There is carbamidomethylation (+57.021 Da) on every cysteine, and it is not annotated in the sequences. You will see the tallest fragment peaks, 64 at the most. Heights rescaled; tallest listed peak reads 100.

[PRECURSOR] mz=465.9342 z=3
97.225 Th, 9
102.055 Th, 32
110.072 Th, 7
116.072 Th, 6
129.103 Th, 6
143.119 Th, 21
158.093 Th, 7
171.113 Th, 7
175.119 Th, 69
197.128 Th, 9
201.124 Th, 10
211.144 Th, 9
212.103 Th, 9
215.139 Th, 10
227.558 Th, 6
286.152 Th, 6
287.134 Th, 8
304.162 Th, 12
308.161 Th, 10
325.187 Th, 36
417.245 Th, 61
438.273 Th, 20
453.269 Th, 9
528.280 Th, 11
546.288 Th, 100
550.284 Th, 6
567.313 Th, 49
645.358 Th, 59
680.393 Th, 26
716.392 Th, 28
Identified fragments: 175.119: y(1) +R, 304.162: y(2) +E, 417.245: y(3) +L, 546.288: y(4) +E, 645.358: y(5) +V, 716.392: y(6) +A, 212.103: b(2) +NP, 325.187: b(3) +L, 438.273: b(4) +L, 567.313: b(5) +E, 680.393: b(6) +I, 158.093: y(1)-17, 286.152: y(2)-18, 287.134: y(2)-17, 528.280: y(4)-18, 308.161: b(3)-17, 550.284: b(5)-17, 143.119: internal-AV-28, 171.113: internal-AV, 211.144: internal-PL, 453.269: internal-PLLE, 102.055: imm. E
Sequences that fit:
  NPLLEIAVELER: 99%
Elemental formula: C62H106N16O20; Explained intensity: 91%; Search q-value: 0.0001; Protein: Citrate synthase (gltA, Q1D6L0); Protein positions: 336-347; Species: Myxococcus xanthus

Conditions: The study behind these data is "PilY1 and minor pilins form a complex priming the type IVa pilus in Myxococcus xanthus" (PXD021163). The sample analysed here came from Myxococcus xanthus DK 1622. Proteolytic enzyme: trypsin. Instrument | Q Exactive.